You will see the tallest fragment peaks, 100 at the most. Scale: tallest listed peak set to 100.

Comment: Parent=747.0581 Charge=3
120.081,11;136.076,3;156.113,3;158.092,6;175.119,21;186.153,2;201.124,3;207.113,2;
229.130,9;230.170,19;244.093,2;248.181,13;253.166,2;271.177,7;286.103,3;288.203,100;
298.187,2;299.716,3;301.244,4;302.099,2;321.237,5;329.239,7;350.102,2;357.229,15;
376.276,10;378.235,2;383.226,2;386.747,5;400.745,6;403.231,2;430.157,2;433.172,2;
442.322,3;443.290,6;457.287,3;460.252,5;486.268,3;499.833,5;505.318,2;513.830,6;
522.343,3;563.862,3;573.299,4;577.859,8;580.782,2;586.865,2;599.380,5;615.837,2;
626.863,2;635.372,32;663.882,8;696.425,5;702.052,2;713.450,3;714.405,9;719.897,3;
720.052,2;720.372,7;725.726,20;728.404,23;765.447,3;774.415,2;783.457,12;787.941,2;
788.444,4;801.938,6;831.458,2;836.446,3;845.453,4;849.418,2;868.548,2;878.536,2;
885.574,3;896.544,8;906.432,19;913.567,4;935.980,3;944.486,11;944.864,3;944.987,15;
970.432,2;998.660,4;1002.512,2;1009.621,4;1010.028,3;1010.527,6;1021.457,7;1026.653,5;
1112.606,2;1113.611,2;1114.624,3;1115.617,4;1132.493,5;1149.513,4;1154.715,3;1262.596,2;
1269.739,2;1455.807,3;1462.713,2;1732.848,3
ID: (tmt)-VIRDSLLQDGEFSM(ox)DLR 99%
Mods: a TMT 6/10/11-plex tag on the N-terminus and oxidation on M14
Calculated mass: 2238.1517 Da
Backbone bonds with an ion: 16 of 16
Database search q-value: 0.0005
Measured neutral mass: 2238.152 Da
Termini: one end was not made by the enzyme
Order taken from the database: none
Identified fragments:
Imm-F: 120.081
y1-NH3: 158.092
y1: 175.119
internal SL: 201.124
tag ion: 230.170
internal QD: 244.093
y2-NH3: 271.177
y2: 288.203
b3 2+: 299.716
a1: 301.244
internal DGE: 302.099
b1: 329.239
internal SM(ox)D: 350.102
b4 2+: 357.229
b5 2+: 400.745
y3: 403.231
internal QDGE: 430.157
b2: 442.322
b6 2+: 457.287
y4-CH4SO: 486.268
b7-NH3 2+: 505.318
b7 2+: 513.830
y5-CH4SO: 573.299
b8 2+: 577.859
b9-NH3 2+: 626.863
b9 2+: 635.372
b10 2+: 663.882
b4-NH3: 696.425
b4: 713.450
b11-NH3 2+: 719.897
y6-CH4SO: 720.372
precursor-CH4SO 3+: 725.726
b11 2+: 728.404
b5-NH3: 783.457
b12 2+: 801.938
b13-H2O 2+: 836.446
b13 2+: 845.453
a6: 885.574
b6-NH3: 896.544
y8-CH4SO: 906.432
b6: 913.567
y8: 970.432
a7: 998.660
b7-NH3: 1009.621
y9-CH4SO: 1021.457
b7: 1026.653
y10-CH4SO: 1149.513
b8: 1154.715
y11-CH4SO: 1262.596
b9: 1269.739
b11: 1455.807
y13-CH4SO: 1462.713

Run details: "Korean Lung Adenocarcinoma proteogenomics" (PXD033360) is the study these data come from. Material from Homo sapiens was analysed. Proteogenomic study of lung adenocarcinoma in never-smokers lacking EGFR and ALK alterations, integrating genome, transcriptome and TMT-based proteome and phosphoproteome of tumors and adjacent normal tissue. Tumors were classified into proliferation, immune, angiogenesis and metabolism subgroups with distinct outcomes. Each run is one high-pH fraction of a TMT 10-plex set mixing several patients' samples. Experimental condition: material: lung tissue; clinical group: never-smoker lung adenocarcinoma without EGFR or ALK alteration; extract: tryptic peptides, high-pH reversed-phase fraction, global proteome; fraction: 12. The protease here was trypsin. MS instrument: Q Exactive | fragmentation: HCD.